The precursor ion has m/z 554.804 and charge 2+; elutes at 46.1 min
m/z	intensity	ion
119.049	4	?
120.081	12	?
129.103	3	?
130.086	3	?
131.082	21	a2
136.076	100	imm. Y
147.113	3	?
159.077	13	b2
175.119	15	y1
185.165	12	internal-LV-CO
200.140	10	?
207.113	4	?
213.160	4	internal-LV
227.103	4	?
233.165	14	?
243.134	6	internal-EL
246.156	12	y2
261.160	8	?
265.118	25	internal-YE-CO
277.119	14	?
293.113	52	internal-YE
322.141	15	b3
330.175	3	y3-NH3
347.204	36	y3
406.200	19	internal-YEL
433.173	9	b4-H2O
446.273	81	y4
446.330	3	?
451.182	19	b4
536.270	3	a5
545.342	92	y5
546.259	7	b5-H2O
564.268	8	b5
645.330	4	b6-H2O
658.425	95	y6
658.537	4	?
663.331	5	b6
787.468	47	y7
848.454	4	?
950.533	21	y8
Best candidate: SAYELVVTAR 99%
Intensity explained: 89%; Measured neutral mass: 1107.593 Da

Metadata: Sample source (organism): Homo sapiens. Fragmentation method: HCD.